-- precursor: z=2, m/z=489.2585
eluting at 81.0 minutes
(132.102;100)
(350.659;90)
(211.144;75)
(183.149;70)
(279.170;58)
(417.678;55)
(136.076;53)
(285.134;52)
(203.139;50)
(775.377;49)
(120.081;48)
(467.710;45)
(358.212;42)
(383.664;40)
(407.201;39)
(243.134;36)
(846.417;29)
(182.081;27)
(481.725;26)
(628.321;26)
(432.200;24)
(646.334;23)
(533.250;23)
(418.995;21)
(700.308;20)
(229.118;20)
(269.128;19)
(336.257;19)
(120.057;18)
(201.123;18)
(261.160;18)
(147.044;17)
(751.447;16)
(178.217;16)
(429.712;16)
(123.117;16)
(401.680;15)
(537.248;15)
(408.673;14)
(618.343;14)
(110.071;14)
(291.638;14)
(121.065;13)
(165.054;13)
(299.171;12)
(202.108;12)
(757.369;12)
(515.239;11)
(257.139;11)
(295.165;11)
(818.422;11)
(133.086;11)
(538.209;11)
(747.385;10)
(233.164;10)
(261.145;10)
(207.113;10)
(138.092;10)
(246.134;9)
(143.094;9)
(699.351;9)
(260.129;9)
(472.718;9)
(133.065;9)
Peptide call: FHFTLEAL (high)
Modifications: none; Formula: C48H68N10O12; Theoretical neutral mass: 976.5018 Da; Explained intensity: 31%; Bonds covered: 6 of 7; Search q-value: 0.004
Explained peaks: {"y(1)": 132.102, "b(2)": 285.134, "y(2)": 203.139, "b(6)": 775.377, "immonium F": 120.081, "b(7)": 846.417, "b(5)-H2O": 628.321, "b(3)": 432.200, "b(5)": 646.334, "b(4)": 533.250, "a(5)": 618.343, "immonium H": 110.071, "b(6)-H2O": 757.369, "b(4)-H2O": 515.239, "a(2)": 257.139, "a(7)": 818.422, "a(6)": 747.385}

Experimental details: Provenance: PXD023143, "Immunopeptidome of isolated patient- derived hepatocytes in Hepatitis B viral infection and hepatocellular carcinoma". The sample material stems from Homo sapiens. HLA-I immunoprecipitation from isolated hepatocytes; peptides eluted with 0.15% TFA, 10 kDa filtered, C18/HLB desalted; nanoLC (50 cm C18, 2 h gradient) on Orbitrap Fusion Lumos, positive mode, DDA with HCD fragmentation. The analysis was done without digesting the sample with a protease. Mass spectrometer Orbitrap Fusion Lumos, fragmentation HCD.